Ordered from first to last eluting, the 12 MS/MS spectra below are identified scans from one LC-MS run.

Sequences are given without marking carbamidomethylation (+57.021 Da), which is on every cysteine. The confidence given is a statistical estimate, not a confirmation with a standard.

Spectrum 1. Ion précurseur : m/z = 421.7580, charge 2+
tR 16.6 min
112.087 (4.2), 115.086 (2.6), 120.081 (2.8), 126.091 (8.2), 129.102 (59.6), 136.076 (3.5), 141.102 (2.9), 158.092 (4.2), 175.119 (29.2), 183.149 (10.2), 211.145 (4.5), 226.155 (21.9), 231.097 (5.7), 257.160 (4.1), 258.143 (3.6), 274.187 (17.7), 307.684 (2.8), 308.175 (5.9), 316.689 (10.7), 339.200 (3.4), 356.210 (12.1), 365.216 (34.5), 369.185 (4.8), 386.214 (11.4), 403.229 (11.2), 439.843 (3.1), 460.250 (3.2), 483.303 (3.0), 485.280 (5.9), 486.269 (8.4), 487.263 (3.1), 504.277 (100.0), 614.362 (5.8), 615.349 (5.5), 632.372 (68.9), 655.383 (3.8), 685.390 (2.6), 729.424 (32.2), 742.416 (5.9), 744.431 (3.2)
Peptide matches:
- LPKTEVR (confidence 0.99)
Chemical formula: C37H67N11O11
Precursor mass error: -0.8 ppm
Intensity explained: 75%
Residues the ladder does not order: none
Fragment matches:
112.087 (4.2) R-NH3 immonium, 115.086 (2.6) n/a, 120.081 (2.8) n/a, 126.091 (8.2) n/a, 129.102 (59.6) n/a, 136.076 (3.5) n/a, 141.102 (2.9) n/a, 158.092 (4.2) y1-NH3+, 175.119 (29.2) y1+, 183.149 (10.2) a2+, 211.145 (4.5) b2+, 226.155 (21.9) int PK, 231.097 (5.7) int TE, 257.160 (4.1) y2-NH3+, 258.143 (3.6) n/a, 274.187 (17.7) y2+, 307.684 (2.8) y5-H2O++, 308.175 (5.9) y5-NH3++, 316.689 (10.7) y5++, 339.200 (3.4) n/a, 356.210 (12.1) y6-H2O++, 365.216 (34.5) y6++, 369.185 (4.8) n/a, 386.214 (11.4) n/a, 403.229 (11.2) y3+, 439.843 (3.1) n/a, 460.250 (3.2) n/a, 483.303 (3.0) n/a, 485.280 (5.9) n/a, 486.269 (8.4) y4-H2O+, 487.263 (3.1) n/a, 504.277 (100.0) y4+, 614.362 (5.8) y5-H2O+, 615.349 (5.5) y5-NH3+, 632.372 (68.9) y5+, 655.383 (3.8) n/a, 685.390 (2.6) n/a, 729.424 (32.2) y6+, 742.416 (5.9) n/a, 744.431 (3.2) n/a

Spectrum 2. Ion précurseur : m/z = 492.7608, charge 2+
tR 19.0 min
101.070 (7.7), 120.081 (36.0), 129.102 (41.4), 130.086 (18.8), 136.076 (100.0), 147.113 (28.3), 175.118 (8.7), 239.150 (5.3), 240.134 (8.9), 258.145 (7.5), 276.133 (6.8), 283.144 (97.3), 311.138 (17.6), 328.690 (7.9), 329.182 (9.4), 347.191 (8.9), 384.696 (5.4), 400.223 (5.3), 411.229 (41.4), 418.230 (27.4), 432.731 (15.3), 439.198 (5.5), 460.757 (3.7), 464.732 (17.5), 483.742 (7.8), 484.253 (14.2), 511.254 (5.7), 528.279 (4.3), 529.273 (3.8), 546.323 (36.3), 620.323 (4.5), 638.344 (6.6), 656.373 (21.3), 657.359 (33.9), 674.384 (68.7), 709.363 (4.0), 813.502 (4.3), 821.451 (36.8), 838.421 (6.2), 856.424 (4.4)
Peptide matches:
- YFQKAAEK (confidence 0.99)
Chemical formula: C46H69N11O13
Precursor mass error: -0.6 ppm
Intensity explained: 86%
Residues the ladder does not order: none
Fragment matches:
101.070 (7.7) Q immonium, 120.081 (36.0) F immonium, 129.102 (41.4) y1-H2O+, 130.086 (18.8) y1-NH3+, 136.076 (100.0) Y immonium, 147.113 (28.3) y1+, 175.118 (8.7) n/a, 239.150 (5.3) n/a, 240.134 (8.9) n/a, 258.145 (7.5) y2-H2O+, 276.133 (6.8) int FQ, 283.144 (97.3) a2+, 311.138 (17.6) b2+, 328.690 (7.9) y6-H2O++, 329.182 (9.4) y3-H2O+, 347.191 (8.9) y3+, 384.696 (5.4) n/a, 400.223 (5.3) y4-H2O+, 411.229 (41.4) y7++, 418.230 (27.4) y4+, 432.731 (15.3) n/a, 439.198 (5.5) b3+, 460.757 (3.7) n/a, 464.732 (17.5) n/a, 483.742 (7.8) n/a, 484.253 (14.2) parent-NH3++, 511.254 (5.7) n/a, 528.279 (4.3) n/a, 529.273 (3.8) n/a, 546.323 (36.3) y5+, 620.323 (4.5) b5-H2O+, 638.344 (6.6) n/a, 656.373 (21.3) y6-H2O+, 657.359 (33.9) y6-NH3+, 674.384 (68.7) y6+, 709.363 (4.0) b6+, 813.502 (4.3) n/a, 821.451 (36.8) y7+, 838.421 (6.2) n/a, 856.424 (4.4) n/a

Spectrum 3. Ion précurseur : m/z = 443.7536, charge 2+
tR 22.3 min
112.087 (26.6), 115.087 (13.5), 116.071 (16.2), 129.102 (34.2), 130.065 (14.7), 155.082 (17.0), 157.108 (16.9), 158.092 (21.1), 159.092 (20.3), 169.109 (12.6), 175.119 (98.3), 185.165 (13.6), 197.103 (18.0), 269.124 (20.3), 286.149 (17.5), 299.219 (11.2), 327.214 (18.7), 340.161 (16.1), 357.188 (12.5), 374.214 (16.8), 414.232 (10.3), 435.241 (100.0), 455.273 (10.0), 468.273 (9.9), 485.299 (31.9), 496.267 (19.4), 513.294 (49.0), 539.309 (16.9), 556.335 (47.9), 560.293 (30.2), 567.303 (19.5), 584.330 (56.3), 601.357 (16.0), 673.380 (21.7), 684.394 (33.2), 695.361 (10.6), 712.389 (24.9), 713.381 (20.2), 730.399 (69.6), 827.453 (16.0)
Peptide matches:
- RGLWAQR (confidence 0.99)
Chemical formula: C39H63N15O9
Precursor mass error: -0.8 ppm
Intensity explained: 75%
Residues the ladder does not order: none
Fragment matches:
112.087 (26.6) R-NH3 immonium, 115.087 (13.5) n/a, 116.071 (16.2) n/a, 129.102 (34.2) n/a, 130.065 (14.7) n/a, 155.082 (17.0) n/a, 157.108 (16.9) y1-H2O+, 158.092 (21.1) y1-NH3+, 159.092 (20.3) W immonium, 169.109 (12.6) n/a, 175.119 (98.3) y1+, 185.165 (13.6) n/a, 197.103 (18.0) b2-NH3+, 269.124 (20.3) n/a, 286.149 (17.5) y2-NH3+, 299.219 (11.2) a3+, 327.214 (18.7) b3+, 340.161 (16.1) n/a, 357.188 (12.5) y3-NH3+, 374.214 (16.8) y3+, 414.232 (10.3) n/a, 435.241 (100.0) parent-NH3++, 455.273 (10.0) n/a, 468.273 (9.9) n/a, 485.299 (31.9) a4+, 496.267 (19.4) b4-NH3+, 513.294 (49.0) b4+, 539.309 (16.9) n/a, 556.335 (47.9) a5+, 560.293 (30.2) y4+, 567.303 (19.5) b5-NH3+, 584.330 (56.3) b5+, 601.357 (16.0) n/a, 673.380 (21.7) y5+, 684.394 (33.2) a6+, 695.361 (10.6) b6-NH3+, 712.389 (24.9) b6+, 713.381 (20.2) n/a, 730.399 (69.6) y6+, 827.453 (16.0) n/a

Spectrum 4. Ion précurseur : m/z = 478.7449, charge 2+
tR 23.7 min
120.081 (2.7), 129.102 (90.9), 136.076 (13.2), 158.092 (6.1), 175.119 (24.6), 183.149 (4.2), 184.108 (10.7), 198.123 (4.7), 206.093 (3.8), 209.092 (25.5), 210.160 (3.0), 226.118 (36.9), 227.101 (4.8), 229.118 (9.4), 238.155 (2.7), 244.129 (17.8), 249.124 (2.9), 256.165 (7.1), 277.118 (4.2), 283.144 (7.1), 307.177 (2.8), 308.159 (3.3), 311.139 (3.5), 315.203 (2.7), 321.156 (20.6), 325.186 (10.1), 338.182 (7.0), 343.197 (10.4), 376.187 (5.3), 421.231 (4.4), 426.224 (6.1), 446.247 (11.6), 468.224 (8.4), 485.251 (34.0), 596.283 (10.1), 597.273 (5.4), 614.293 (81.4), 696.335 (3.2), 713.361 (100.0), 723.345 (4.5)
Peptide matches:
- DKVEFYR (confidence 0.99)
Chemical formula: C44H65N11O13
Precursor mass error: -1.1 ppm
Intensity explained: 70%
Residues the ladder does not order: none
Fragment matches:
120.081 (2.7) F immonium, 129.102 (90.9) n/a, 136.076 (13.2) Y immonium, 158.092 (6.1) y1-NH3+, 175.119 (24.6) y1+, 183.149 (4.2) n/a, 184.108 (10.7) n/a, 198.123 (4.7) n/a, 206.093 (3.8) n/a, 209.092 (25.5) n/a, 210.160 (3.0) n/a, 226.118 (36.9) b2-H2O+, 227.101 (4.8) b2-NH3+, 229.118 (9.4) int VE, 238.155 (2.7) n/a, 244.129 (17.8) b2+, 249.124 (2.9) int EF-CO, 256.165 (7.1) n/a, 277.118 (4.2) int EF, 283.144 (7.1) int FY-CO, 307.177 (2.8) n/a, 308.159 (3.3) n/a, 311.139 (3.5) int FY, 315.203 (2.7) a3+, 321.156 (20.6) y2-NH3+, 325.186 (10.1) b3-H2O+, 338.182 (7.0) y2+, 343.197 (10.4) b3+, 376.187 (5.3) int VEF, 421.231 (4.4) y6++, 426.224 (6.1) n/a, 446.247 (11.6) n/a, 468.224 (8.4) y3-NH3+, 485.251 (34.0) y3+, 596.283 (10.1) y4-H2O+, 597.273 (5.4) n/a, 614.293 (81.4) y4+, 696.335 (3.2) y5-NH3+, 713.361 (100.0) y5+, 723.345 (4.5) n/a

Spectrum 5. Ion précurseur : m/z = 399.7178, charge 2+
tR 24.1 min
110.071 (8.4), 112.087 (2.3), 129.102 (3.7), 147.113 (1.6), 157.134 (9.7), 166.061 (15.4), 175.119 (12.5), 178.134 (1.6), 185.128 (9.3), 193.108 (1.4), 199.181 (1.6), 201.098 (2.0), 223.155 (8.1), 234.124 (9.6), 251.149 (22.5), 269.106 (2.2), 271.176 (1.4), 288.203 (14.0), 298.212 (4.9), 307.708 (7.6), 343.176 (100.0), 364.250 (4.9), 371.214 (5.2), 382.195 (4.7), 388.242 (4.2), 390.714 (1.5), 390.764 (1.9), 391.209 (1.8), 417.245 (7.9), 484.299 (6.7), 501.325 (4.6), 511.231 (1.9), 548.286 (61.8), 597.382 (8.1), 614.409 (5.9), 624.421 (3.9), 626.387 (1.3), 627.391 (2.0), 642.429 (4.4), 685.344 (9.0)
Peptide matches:
- IHMELR (confidence 0.99)
Chemical formula: C34H59N11O9S
Precursor mass error: -0.9 ppm
Intensity explained: 67%
Residues the ladder does not order: none
Fragment matches:
110.071 (8.4) H immonium, 112.087 (2.3) R-NH3 immonium, 129.102 (3.7) n/a, 147.113 (1.6) n/a, 157.134 (9.7) n/a, 166.061 (15.4) n/a, 175.119 (12.5) y1+, 178.134 (1.6) n/a, 185.128 (9.3) n/a, 193.108 (1.4) n/a, 199.181 (1.6) n/a, 201.098 (2.0) n/a, 223.155 (8.1) a2+, 234.124 (9.6) n/a, 251.149 (22.5) b2+, 269.106 (2.2) int HM, 271.176 (1.4) y2-NH3+, 288.203 (14.0) y2+, 298.212 (4.9) n/a, 307.708 (7.6) n/a, 343.176 (100.0) y5++, 364.250 (4.9) n/a, 371.214 (5.2) n/a, 382.195 (4.7) n/a, 388.242 (4.2) n/a, 390.714 (1.5) parent-H2O++, 390.764 (1.9) n/a, 391.209 (1.8) parent-NH3++, 417.245 (7.9) y3+, 484.299 (6.7) n/a, 501.325 (4.6) n/a, 511.231 (1.9) b4+, 548.286 (61.8) y4+, 597.382 (8.1) n/a, 614.409 (5.9) n/a, 624.421 (3.9) n/a, 626.387 (1.3) n/a, 627.391 (2.0) n/a, 642.429 (4.4) n/a, 685.344 (9.0) y5+

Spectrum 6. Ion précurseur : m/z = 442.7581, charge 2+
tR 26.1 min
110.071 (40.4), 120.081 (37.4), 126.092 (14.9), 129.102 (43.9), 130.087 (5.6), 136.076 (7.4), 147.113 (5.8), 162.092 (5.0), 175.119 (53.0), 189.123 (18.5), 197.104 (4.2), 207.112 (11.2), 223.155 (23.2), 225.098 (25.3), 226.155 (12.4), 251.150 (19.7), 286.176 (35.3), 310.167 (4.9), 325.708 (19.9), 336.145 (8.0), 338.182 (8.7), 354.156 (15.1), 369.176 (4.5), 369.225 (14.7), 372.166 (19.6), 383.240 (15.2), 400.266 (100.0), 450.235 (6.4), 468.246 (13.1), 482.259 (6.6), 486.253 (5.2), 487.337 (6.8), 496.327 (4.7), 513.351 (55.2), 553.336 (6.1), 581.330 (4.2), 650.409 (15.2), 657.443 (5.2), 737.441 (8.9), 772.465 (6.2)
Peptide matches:
- FSHLPKR (confidence 0.99)
Chemical formula: C41H65N13O9
Precursor mass error: -1.3 ppm
Intensity explained: 70%
Residues the ladder does not order: P5-K6
Fragment matches:
110.071 (40.4) H immonium, 120.081 (37.4) F immonium, 126.092 (14.9) n/a, 129.102 (43.9) n/a, 130.087 (5.6) n/a, 136.076 (7.4) n/a, 147.113 (5.8) n/a, 162.092 (5.0) n/a, 175.119 (53.0) y1+, 189.123 (18.5) n/a, 197.104 (4.2) int SH-CO, 207.112 (11.2) a2+, 223.155 (23.2) int HL-CO, 225.098 (25.3) int SH, 226.155 (12.4) int PK, 251.150 (19.7) int HL, 286.176 (35.3) n/a, 310.167 (4.9) n/a, 325.708 (19.9) y5++, 336.145 (8.0) n/a, 338.182 (8.7) int SHL, 354.156 (15.1) b3-H2O+, 369.176 (4.5) n/a, 369.225 (14.7) y6++, 372.166 (19.6) b3+, 383.240 (15.2) y3-NH3+, 400.266 (100.0) y3+, 450.235 (6.4) n/a, 468.246 (13.1) n/a, 482.259 (6.6) n/a, 486.253 (5.2) n/a, 487.337 (6.8) n/a, 496.327 (4.7) y4-NH3+, 513.351 (55.2) y4+, 553.336 (6.1) n/a, 581.330 (4.2) n/a, 650.409 (15.2) y5+, 657.443 (5.2) n/a, 737.441 (8.9) y6+, 772.465 (6.2) n/a

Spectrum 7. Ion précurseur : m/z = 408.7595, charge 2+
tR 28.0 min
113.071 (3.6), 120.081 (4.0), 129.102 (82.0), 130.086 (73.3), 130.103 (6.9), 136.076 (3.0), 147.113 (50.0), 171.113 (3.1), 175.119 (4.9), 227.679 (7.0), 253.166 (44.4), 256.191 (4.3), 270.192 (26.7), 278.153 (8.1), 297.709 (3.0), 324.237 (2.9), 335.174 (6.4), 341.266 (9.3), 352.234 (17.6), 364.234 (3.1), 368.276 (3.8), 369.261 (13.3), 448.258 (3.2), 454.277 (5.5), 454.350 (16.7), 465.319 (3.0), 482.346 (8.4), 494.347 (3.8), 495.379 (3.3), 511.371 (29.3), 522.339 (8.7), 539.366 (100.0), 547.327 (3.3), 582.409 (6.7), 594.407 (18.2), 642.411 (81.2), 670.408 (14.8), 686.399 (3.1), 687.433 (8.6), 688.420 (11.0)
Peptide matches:
- LRVLGMK (confidence 0.99)
Chemical formula: C36H69N11O8S
Precursor mass error: -0.8 ppm
Intensity explained: 85%
Residues the ladder does not order: L1-R2
Fragment matches:
113.071 (3.6) n/a, 120.081 (4.0) n/a, 129.102 (82.0) y1-H2O+, 130.086 (73.3) y1-NH3+, 130.103 (6.9) n/a, 136.076 (3.0) n/a, 147.113 (50.0) y1+, 171.113 (3.1) int LG, 175.119 (4.9) n/a, 227.679 (7.0) n/a, 253.166 (44.4) b2-NH3+, 256.191 (4.3) n/a, 270.192 (26.7) b2+, 278.153 (8.1) y2+, 297.709 (3.0) n/a, 324.237 (2.9) n/a, 335.174 (6.4) y3+, 341.266 (9.3) a3+, 352.234 (17.6) b3-NH3+, 364.234 (3.1) n/a, 368.276 (3.8) n/a, 369.261 (13.3) b3+, 448.258 (3.2) y4+, 454.277 (5.5) n/a, 454.350 (16.7) a4+, 465.319 (3.0) b4-NH3+, 482.346 (8.4) b4+, 494.347 (3.8) n/a, 495.379 (3.3) n/a, 511.371 (29.3) a5+, 522.339 (8.7) b5-NH3+, 539.366 (100.0) b5+, 547.327 (3.3) y5+, 582.409 (6.7) n/a, 594.407 (18.2) n/a, 642.411 (81.2) a6+, 670.408 (14.8) b6+, 686.399 (3.1) y6-NH3+, 687.433 (8.6) n/a, 688.420 (11.0) n/a

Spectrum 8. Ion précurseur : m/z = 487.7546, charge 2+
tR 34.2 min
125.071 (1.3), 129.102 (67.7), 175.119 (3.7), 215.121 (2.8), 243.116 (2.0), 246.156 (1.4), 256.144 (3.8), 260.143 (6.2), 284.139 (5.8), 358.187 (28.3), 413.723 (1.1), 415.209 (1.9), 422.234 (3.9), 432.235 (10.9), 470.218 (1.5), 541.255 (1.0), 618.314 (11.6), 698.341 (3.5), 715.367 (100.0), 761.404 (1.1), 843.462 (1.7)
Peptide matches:
- MKPWWAR (confidence 0.99)
Chemical formula: C47H67N13O8S
Precursor mass error: -1.0 ppm
Intensity explained: 72%
Residues the ladder does not order: none
Fragment matches:
125.071 (1.3) n/a, 129.102 (67.7) n/a, 175.119 (3.7) y1+, 215.121 (2.8) n/a, 243.116 (2.0) b2-NH3+, 246.156 (1.4) y2+, 256.144 (3.8) int PW-CO, 260.143 (6.2) b2+, 284.139 (5.8) int PW, 358.187 (28.3) y5++, 413.723 (1.1) y6-NH3++, 415.209 (1.9) y3-NH3+, 422.234 (3.9) y6++, 432.235 (10.9) y3+, 470.218 (1.5) int PWW, 541.255 (1.0) int PWWA, 618.314 (11.6) y4+, 698.341 (3.5) y5-NH3+, 715.367 (100.0) y5+, 761.404 (1.1) n/a, 843.462 (1.7) y6+

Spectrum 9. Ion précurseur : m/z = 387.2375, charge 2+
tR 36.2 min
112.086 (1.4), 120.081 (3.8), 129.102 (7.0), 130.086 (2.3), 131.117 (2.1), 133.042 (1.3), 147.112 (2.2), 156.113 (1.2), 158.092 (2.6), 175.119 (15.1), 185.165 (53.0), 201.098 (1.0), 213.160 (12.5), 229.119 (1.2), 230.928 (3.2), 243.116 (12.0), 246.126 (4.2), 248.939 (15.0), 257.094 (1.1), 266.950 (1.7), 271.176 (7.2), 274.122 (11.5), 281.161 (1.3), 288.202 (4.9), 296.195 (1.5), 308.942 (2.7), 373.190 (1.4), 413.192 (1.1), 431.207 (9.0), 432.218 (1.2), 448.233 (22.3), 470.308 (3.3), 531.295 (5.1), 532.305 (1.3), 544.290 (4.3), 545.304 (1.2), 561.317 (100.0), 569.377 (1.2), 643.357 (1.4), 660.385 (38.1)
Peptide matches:
- IVICLR (confidence 0.99)
Chemical formula: C34H64N10O8S
Precursor mass error: -3.2 ppm
Intensity explained: 80%
Residues the ladder does not order: none
Fragment matches:
112.086 (1.4) R-NH3 immonium, 120.081 (3.8) n/a, 129.102 (7.0) n/a, 130.086 (2.3) n/a, 131.117 (2.1) n/a, 133.042 (1.3) C(cam) immonium, 147.112 (2.2) n/a, 156.113 (1.2) n/a, 158.092 (2.6) y1-NH3+, 175.119 (15.1) y1+, 185.165 (53.0) a2+, 201.098 (1.0) n/a, 213.160 (12.5) b2+, 229.119 (1.2) n/a, 230.928 (3.2) n/a, 243.116 (12.0) n/a, 246.126 (4.2) int IC-CO, 248.939 (15.0) n/a, 257.094 (1.1) n/a, 266.950 (1.7) n/a, 271.176 (7.2) y2-NH3+, 274.122 (11.5) int IC, 281.161 (1.3) y4++, 288.202 (4.9) y2+, 296.195 (1.5) n/a, 308.942 (2.7) n/a, 373.190 (1.4) int VIC, 413.192 (1.1) n/a, 431.207 (9.0) y3-NH3+, 432.218 (1.2) n/a, 448.233 (22.3) y3+, 470.308 (3.3) n/a, 531.295 (5.1) n/a, 532.305 (1.3) n/a, 544.290 (4.3) y4-NH3+, 545.304 (1.2) n/a, 561.317 (100.0) y4+, 569.377 (1.2) n/a, 643.357 (1.4) y5-NH3+, 660.385 (38.1) y5+

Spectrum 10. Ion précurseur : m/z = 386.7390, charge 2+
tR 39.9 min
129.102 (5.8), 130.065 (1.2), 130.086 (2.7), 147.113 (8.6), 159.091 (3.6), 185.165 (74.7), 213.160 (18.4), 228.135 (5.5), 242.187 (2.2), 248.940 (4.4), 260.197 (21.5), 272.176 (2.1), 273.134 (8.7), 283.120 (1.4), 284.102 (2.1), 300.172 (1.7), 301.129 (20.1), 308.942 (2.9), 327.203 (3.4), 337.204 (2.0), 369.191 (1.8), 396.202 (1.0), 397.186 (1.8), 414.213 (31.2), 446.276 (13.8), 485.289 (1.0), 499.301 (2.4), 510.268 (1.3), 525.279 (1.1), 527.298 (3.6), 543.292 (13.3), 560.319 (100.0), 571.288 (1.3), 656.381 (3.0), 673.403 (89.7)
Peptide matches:
- VLNWLK (confidence 0.99)
Chemical formula: C38H61N9O8
Precursor mass error: -1.1 ppm
Intensity explained: 95%
Residues the ladder does not order: none
Fragment matches:
129.102 (5.8) y1-H2O+, 130.065 (1.2) n/a, 130.086 (2.7) y1-NH3+, 147.113 (8.6) y1+, 159.091 (3.6) W immonium, 185.165 (74.7) a2+, 213.160 (18.4) b2+, 228.135 (5.5) int LN, 242.187 (2.2) y2-H2O+, 248.940 (4.4) n/a, 260.197 (21.5) y2+, 272.176 (2.1) int WL-CO, 273.134 (8.7) int NW-CO, 283.120 (1.4) n/a, 284.102 (2.1) n/a, 300.172 (1.7) int WL, 301.129 (20.1) int NW, 308.942 (2.9) n/a, 327.203 (3.4) b3+, 337.204 (2.0) y5++, 369.191 (1.8) n/a, 396.202 (1.0) n/a, 397.186 (1.8) n/a, 414.213 (31.2) int LNW, 446.276 (13.8) y3+, 485.289 (1.0) n/a, 499.301 (2.4) n/a, 510.268 (1.3) n/a, 525.279 (1.1) n/a, 527.298 (3.6) int LNWL, 543.292 (13.3) y4-NH3+, 560.319 (100.0) y4+, 571.288 (1.3) n/a, 656.381 (3.0) y5-NH3+, 673.403 (89.7) y5+

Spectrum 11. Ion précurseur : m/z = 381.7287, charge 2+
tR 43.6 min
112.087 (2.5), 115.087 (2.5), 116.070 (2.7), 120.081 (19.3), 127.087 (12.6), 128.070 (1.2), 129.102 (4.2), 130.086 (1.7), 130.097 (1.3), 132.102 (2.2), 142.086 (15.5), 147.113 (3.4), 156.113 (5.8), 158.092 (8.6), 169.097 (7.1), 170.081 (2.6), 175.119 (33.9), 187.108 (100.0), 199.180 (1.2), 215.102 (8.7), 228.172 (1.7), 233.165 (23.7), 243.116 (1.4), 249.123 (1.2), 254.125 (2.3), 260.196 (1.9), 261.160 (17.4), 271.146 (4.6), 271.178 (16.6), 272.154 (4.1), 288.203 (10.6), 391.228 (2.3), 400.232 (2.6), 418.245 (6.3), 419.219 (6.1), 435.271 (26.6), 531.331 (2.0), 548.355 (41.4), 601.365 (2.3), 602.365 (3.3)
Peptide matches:
- DVLFLR (confidence 0.90)
Chemical formula: C36H59N9O9
Precursor mass error: -1.0 ppm
Intensity explained: 76%
Residues the ladder does not order: D1-V2
Fragment matches:
112.087 (2.5) R-NH3 immonium, 115.087 (2.5) n/a, 116.070 (2.7) n/a, 120.081 (19.3) F immonium, 127.087 (12.6) n/a, 128.070 (1.2) n/a, 129.102 (4.2) n/a, 130.086 (1.7) n/a, 130.097 (1.3) n/a, 132.102 (2.2) n/a, 142.086 (15.5) n/a, 147.113 (3.4) n/a, 156.113 (5.8) n/a, 158.092 (8.6) y1-NH3+, 169.097 (7.1) n/a, 170.081 (2.6) n/a, 175.119 (33.9) y1+, 187.108 (100.0) a2+, 199.180 (1.2) n/a, 215.102 (8.7) b2+, 228.172 (1.7) n/a, 233.165 (23.7) int LF-CO, 243.116 (1.4) n/a, 249.123 (1.2) n/a, 254.125 (2.3) n/a, 260.196 (1.9) n/a, 261.160 (17.4) int LF, 271.146 (4.6) n/a, 271.178 (16.6) y2-NH3+, 272.154 (4.1) n/a, 288.203 (10.6) y2+, 391.228 (2.3) n/a, 400.232 (2.6) n/a, 418.245 (6.3) y3-NH3+, 419.219 (6.1) n/a, 435.271 (26.6) y3+, 531.331 (2.0) y4-NH3+, 548.355 (41.4) y4+, 601.365 (2.3) n/a, 602.365 (3.3) n/a

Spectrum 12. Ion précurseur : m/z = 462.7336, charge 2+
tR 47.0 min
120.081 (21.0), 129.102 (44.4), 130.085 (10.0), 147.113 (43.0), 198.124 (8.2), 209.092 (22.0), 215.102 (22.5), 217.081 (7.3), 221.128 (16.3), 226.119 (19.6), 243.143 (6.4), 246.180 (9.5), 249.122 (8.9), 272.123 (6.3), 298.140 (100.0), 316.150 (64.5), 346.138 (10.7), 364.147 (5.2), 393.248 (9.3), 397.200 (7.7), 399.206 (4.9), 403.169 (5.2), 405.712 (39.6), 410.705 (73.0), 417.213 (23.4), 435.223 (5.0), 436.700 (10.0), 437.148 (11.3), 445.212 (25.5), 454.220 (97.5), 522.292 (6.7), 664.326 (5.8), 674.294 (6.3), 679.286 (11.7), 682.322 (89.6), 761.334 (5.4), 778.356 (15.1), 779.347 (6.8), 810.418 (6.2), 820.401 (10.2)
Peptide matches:
- NKCEFVK (confidence 0.99)
Chemical formula: C40H65N11O12S
Precursor mass error: -0.9 ppm
Intensity explained: 50%
Residues the ladder does not order: none
Fragment matches:
120.081 (21.0) F immonium, 129.102 (44.4) y1-H2O+, 130.085 (10.0) y1-NH3+, 147.113 (43.0) y1+, 198.124 (8.2) n/a, 209.092 (22.0) n/a, 215.102 (22.5) n/a, 217.081 (7.3) n/a, 221.128 (16.3) n/a, 226.119 (19.6) b2-NH3+, 243.143 (6.4) b2+, 246.180 (9.5) y2+, 249.122 (8.9) n/a, 272.123 (6.3) n/a, 298.140 (100.0) n/a, 316.150 (64.5) n/a, 346.138 (10.7) n/a, 364.147 (5.2) n/a, 393.248 (9.3) y3+, 397.200 (7.7) y6-NH3++, 399.206 (4.9) n/a, 403.169 (5.2) n/a, 405.712 (39.6) y6++, 410.705 (73.0) n/a, 417.213 (23.4) n/a, 435.223 (5.0) n/a, 436.700 (10.0) n/a, 437.148 (11.3) int CEF, 445.212 (25.5) n/a, 454.220 (97.5) parent-NH3++, 522.292 (6.7) y4+, 664.326 (5.8) n/a, 674.294 (6.3) n/a, 679.286 (11.7) b5+, 682.322 (89.6) y5+, 761.334 (5.4) b6-NH3+, 778.356 (15.1) b6+, 779.347 (6.8) n/a, 810.418 (6.2) y6+, 820.401 (10.2) n/a

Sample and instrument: Recorded for this sample: run type: standard. For these spectra the fragmentation method was HCD. These are synthetic peptides, not a digest.